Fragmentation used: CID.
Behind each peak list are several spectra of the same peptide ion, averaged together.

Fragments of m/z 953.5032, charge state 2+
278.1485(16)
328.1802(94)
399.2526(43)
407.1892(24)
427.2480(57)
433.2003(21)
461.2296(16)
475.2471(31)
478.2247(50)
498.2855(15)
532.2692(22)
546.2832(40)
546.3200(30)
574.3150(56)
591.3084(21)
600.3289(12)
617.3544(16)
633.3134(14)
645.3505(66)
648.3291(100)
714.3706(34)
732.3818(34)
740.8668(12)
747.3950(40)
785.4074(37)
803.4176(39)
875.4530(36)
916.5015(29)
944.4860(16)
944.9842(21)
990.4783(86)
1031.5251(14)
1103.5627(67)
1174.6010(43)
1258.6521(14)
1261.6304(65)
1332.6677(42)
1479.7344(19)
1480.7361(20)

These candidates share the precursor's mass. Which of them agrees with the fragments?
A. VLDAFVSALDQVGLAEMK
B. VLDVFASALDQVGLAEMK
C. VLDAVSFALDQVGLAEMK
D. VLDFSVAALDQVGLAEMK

The peptide is VLDVFASALDQVGLAEMK (B). Totals of matched b and y ions: 19 for A, 22 for B, 17 for C and 17 for D.

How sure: very high
Fragment assignments: 278.1485: y2; 328.1802: b3; 399.2526: a4; 407.1892: y3; 427.2480: b4; 433.2003: internal-DVFA; 475.2471: internal-LDVF; 478.2247: y4; 546.3200: a5; 574.3150: b5; 591.3084: y5; 617.3544: a6; 645.3505: b6; 648.3291: y6; 714.3706: b7-H2O; 732.3818: b7; 747.3950: y7; 785.4074: b8-H2O; 803.4176: b8; 875.4530: y8; 916.5015: b9; 944.4860: prec-H2O²⁺; 944.9842: prec-NH3²⁺; 990.4783: y9; 1031.5251: b10; 1103.5627: y10; 1174.6010: y11; 1258.6521: b12; 1261.6304: y12; 1332.6677: y13; 1479.7344: y14; 1480.7361: y14 M+1